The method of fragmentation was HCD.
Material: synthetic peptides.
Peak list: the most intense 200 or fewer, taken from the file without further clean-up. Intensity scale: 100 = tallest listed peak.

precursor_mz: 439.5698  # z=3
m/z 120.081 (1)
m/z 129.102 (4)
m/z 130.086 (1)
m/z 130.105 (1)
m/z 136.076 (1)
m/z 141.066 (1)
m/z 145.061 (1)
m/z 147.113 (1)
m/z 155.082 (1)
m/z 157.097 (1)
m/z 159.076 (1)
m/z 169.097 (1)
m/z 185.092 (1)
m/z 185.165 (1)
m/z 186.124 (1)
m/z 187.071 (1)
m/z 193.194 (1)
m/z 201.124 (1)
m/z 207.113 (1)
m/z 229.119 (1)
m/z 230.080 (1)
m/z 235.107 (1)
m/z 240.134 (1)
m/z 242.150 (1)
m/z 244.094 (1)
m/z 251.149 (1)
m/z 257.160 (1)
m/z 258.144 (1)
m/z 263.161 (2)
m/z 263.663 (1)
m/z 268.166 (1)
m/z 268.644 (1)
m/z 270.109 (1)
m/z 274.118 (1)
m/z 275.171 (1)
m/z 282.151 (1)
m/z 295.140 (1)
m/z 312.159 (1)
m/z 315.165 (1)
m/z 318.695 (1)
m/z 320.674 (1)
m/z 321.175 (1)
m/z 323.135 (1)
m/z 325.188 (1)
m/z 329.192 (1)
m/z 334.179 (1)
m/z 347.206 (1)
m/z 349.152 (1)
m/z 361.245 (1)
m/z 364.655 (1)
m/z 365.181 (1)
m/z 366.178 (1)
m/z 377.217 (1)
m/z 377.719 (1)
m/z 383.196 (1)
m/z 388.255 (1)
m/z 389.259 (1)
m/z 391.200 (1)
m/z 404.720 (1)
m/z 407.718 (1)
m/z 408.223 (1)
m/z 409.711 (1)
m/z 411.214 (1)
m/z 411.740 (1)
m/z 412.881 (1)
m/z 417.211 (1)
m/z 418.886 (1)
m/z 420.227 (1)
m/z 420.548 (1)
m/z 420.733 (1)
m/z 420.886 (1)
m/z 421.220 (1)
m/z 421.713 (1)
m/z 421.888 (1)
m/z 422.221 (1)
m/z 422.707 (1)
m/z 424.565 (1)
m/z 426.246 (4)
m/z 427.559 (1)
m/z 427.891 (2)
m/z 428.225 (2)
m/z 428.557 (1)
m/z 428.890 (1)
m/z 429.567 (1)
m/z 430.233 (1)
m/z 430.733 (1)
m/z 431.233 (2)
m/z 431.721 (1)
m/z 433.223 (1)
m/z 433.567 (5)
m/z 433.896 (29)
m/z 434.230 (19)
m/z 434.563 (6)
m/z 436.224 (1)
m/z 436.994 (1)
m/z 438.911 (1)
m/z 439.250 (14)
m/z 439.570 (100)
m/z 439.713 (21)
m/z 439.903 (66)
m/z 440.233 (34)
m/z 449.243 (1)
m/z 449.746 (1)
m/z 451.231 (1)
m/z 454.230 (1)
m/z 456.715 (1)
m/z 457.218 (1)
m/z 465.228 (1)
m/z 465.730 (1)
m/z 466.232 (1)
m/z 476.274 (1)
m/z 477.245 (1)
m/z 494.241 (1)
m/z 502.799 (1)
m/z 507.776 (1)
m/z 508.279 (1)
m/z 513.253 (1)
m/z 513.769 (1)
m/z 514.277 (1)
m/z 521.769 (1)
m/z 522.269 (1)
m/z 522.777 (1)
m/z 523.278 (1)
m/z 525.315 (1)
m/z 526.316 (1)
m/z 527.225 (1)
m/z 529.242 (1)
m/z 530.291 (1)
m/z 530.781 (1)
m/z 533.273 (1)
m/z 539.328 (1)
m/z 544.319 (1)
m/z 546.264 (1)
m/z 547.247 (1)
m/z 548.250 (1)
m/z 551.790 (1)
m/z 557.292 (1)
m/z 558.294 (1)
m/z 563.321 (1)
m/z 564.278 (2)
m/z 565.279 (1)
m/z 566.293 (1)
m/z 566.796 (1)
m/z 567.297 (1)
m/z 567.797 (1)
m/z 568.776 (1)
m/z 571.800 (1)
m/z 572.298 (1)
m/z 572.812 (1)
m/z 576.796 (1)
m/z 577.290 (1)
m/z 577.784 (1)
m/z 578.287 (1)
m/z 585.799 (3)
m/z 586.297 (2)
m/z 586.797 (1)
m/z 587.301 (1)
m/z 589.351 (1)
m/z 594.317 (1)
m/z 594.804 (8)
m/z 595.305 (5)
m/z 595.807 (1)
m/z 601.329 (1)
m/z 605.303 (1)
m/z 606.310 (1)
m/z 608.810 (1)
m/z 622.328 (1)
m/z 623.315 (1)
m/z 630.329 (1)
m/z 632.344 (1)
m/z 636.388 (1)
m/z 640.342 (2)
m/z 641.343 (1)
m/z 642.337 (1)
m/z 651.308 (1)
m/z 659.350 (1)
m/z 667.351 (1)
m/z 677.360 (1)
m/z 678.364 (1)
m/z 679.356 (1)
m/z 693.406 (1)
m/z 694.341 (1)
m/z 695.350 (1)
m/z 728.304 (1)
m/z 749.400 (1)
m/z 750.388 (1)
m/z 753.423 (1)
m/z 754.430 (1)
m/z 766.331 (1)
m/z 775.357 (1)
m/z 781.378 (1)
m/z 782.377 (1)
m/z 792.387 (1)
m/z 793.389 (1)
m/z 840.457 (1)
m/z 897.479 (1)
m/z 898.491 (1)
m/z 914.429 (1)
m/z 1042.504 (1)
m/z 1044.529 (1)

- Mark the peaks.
  147.113: y1 +K, 275.171: y2 +Q, 388.255: y3 +L, 525.315: y4 +H, 263.161: y4 2+, 640.342: y5 +D, 320.674: y5 2+, 753.423: y6 +I, 377.217: y6 2+, 840.457: y7 +S, 420.733: y7 2+, 897.479: y8 +G, 449.243: y8 2+, 522.777: y9 2+ +F, 566.293: y10 2+ +S, 594.804: y11 2+ +G, 186.124: b2 +KG, 420.227: b4 +SF, 477.245: b5 +G, 564.278: b6 +S, 677.360: b7 +I, 792.387: b8 +D, 465.228: b9 2+ +H, 521.769: b10 2+ +L, 585.799: b11 2+ +Q, 129.102: y1-H2O, 130.086: y1-NH3, 257.160: y2-H2O, 258.144: y2-NH3, 622.328: y5-H2O, 623.315: y5-NH3, 312.159: y5-NH3 2+, 513.769: y9-H2O 2+, 557.292: y10-H2O 2+, 169.097: b2-NH3, 546.264: b6-H2O, 547.247: b6-NH3, 659.350: b7-H2O, 775.357: b8-NH3, 456.715: b9-NH3 2+, 513.253: b10-NH3 2+, 576.796: b11-H2O 2+, 577.290: b11-NH3 2+, 433.567: precursor-H2O 3+, 433.896: precursor-NH3 3+, 439.570: precursor 3+, 145.061: internal GS, 201.124: internal SI, 207.113: internal SF-CO, 229.119: internal ID, 235.107: internal SF, 242.150: internal LQ, 251.149: internal HL, 349.152: internal GSFG, 366.178: internal IDH, 120.081: imm. F, 130.105: y1-H2O M+1, 263.663: y4 2+ M+1, 321.175: y5 2+ M+1, 377.719: y6 2+ M+1, 389.259: y3 M+1, 434.230: precursor-NH3 3+ M+1, 434.563: precursor-NH3 3+ M+2, 439.903: precursor 3+ M+1, 440.233: precursor 3+ M+2, 449.746: y8 2+ M+1, 457.218: b9-NH3 2+ M+1, 465.730: b9 2+ M+1, 466.232: b9 2+ M+2, 522.269: b10 2+ M+1, 523.278: y9 2+ M+1, 526.316: y4 M+1, 548.250: b6-NH3 M+1, 565.279: b6 M+1, 566.796: y10 2+ M+1, 567.297: y10 2+ M+2, 567.797: y10 2+ M+3, 586.297: b11 2+ M+1, 586.797: b11 2+ M+2, 587.301: b11 2+ M+3, 595.305: y11 2+ M+1, 595.807: y11 2+ M+2, 641.343: y5 M+1, 678.364: b7 M+1, 754.430: y6 M+1, 793.389: b8 M+1

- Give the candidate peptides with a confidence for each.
  KGSFGSIDHLQK - secure, 99%

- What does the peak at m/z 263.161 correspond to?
  At m/z 263.161: y4 2+, corresponding to the last 4 residues (HLQK), charge 2+.